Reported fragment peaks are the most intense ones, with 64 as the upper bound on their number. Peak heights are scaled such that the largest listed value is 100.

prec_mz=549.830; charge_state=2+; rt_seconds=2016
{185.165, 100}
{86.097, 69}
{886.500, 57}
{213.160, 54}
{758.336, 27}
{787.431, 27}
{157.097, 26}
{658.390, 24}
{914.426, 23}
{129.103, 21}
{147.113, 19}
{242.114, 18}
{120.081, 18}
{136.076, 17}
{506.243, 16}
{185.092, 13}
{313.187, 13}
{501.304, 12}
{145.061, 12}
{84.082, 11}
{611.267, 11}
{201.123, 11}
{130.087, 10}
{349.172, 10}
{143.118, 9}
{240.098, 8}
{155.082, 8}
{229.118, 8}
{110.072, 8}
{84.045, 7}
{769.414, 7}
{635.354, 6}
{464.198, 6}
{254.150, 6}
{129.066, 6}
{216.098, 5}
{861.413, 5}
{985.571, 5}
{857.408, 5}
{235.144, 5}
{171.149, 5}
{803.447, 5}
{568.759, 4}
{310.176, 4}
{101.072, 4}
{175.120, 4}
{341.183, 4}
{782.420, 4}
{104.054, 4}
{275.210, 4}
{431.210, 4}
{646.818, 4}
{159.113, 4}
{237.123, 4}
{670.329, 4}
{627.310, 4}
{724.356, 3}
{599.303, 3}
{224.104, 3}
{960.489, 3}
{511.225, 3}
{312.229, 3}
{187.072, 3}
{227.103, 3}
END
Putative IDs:
1) LVVEGNNLIK, secure
Monoisotopic mass: 1097.6445 Da
Explained intensity: 53%
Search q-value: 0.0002
Protein match: FAD:protein FMN transferase (GPY51_14075, A0A6L9JMA2)
Residues: 155-164
Protein's organism: Photorhabdus laumondii
Order not fixed by the main ion series: G5-I9
Fragment annotation:
mz,ion
84.05,imm(E-H2O)
84.08,imm(K-NH3)
86.10,imm(L/I)
129.10,y1-H2O
130.09,y1-NH3
147.11,y1
185.17,a2
187.07,EG internal
201.12,VE-CO internal
213.16,b2
229.12,VE internal
312.23,b3
658.39,y6
787.43,y7
886.50,y8
985.57,y9
Further peaks fit a co-eluting peptide: SPGVFFDSDK, 2+, precursor 549.76. Ions: b2 185.09, b3 242.11, b4 341.18, y3 349.17, y4 464.20, y5 611.27, y6 758.34, y7 857.41, y8 914.43

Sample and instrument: The specimen is from Photorhabdus laumondii. Proteins were proteolysed with trypsin. Note that the instrument was Q Exactive.